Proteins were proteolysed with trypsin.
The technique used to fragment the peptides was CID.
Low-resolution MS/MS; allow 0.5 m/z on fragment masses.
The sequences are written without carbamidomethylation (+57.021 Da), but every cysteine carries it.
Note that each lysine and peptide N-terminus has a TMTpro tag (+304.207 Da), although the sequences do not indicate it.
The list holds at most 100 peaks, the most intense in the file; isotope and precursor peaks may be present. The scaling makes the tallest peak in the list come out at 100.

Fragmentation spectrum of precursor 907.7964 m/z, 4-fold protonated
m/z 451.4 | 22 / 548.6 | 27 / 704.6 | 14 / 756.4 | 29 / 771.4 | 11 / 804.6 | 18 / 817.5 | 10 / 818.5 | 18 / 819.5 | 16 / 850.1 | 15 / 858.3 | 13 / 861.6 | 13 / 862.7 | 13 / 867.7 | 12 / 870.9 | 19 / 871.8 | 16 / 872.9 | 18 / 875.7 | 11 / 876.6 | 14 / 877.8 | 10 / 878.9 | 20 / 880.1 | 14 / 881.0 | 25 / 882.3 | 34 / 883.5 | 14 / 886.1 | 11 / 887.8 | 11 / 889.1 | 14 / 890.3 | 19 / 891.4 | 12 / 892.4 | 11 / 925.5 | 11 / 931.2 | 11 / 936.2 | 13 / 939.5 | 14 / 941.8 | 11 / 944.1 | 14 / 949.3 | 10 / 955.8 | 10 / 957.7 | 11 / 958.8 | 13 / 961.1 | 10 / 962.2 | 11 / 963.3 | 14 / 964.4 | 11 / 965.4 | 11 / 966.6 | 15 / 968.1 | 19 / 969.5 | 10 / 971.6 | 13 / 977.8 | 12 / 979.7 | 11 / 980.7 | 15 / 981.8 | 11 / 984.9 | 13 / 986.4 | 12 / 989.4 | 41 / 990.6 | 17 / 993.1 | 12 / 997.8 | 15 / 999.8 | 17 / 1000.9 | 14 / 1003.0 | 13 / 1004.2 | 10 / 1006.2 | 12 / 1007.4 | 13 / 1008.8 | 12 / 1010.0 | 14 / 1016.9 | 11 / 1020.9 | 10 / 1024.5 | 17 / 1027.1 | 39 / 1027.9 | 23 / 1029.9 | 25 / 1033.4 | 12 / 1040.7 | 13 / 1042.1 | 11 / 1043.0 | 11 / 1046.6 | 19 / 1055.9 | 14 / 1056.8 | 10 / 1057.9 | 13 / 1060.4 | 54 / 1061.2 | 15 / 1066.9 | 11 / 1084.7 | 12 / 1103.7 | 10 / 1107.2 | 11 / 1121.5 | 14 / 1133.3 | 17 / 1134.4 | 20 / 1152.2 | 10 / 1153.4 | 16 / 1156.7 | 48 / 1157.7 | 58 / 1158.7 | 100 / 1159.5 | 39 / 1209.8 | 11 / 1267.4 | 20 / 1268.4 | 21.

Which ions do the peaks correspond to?
451.4 is y_1 +K, 1156.7 is y_12^2, 818.5 is b_5, 1046.6 is b_7 +VE, 1103.7 is b_8 +G, 1153.4 is b_16^2, 1209.8 is b_17^2 +L, 1267.4 is b_18^2 +D, 989.4 is b_19^3 +K, 1027.1 is b_20^3 +L, 1060.4 is b_21^3 +V

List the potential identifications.
AALEEVEGDVAELELKLDKLVK
P(correct): 0.98
Other possibilities: none

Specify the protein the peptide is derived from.
Arf-GAP with coiled-coil, ANK repeat and PH domain-containing protein 2 (ACAP2, Q15057), residues 19 to 40.

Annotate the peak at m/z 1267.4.
m/z 1267.4 represents b_18^2, namely the first 18 residues (AALEEVEGDVAELELKLD), charge 2+.